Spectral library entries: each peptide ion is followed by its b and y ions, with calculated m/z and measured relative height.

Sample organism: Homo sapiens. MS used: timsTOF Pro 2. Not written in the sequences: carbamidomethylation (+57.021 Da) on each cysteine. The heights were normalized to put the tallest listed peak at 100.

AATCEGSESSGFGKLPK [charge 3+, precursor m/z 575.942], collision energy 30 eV
* 244.166;63 <y2>
* 271.687;33 <y5++>
* 357.250;31 <y3>
* 373.732;63 <y7++>
* 417.248;80 <y8++>
* 460.764;97 <y9++>
* 485.345;58 <y4>
* 542.366;55 <y5>
* 568.801;47 <y11++>
* 597.312;95 <y12++>
* 661.833;100 <y13++>
* 689.434;58 <y6>
* 741.830;78 <b15++>
* 741.848;47 <y14++>
* 746.456;62 <y7>
* 792.372;94 <y15++>
* 806.299;59 <b8>
* 833.488;68 <y8>
* 920.520;30 <y9>
* 1049.563;33 <y10>
* 1193.616;37 <y12>
* 1322.659;16 <y13>

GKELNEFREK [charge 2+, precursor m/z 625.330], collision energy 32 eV
* 315.166;54 <b3>
* 428.250;64 <b4>
* 579.325;32 <y4>
* 708.367;100 <y5>
* 822.410;46 <y6>
* 935.495;50 <y7>
* 974.505;15 <b8>
* 1064.537;51 <y8>
* 1103.548;38 <b9>

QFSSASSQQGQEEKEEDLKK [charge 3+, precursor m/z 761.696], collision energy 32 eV
* 275.208;43 <y2>
* 276.134;79 <b2>
* 363.166;36 <b3>
* 388.292;58 <y3>
* 450.198;38 <b4>
* 503.319;39 <y4>
* 761.842;35 <b14++>
* 794.894;29 <y13++>
* 881.926;22 <y15++>
* 917.445;45 <y16++>
* 960.961;33 <y17++>
* 1004.477;100 <y18++>
* 1004.940;25 <b18++>
* 1018.542;25 <y8>
* 1068.988;45 <b19++>
* 1078.011;45 <y19++>
* 1394.582;23 <b13>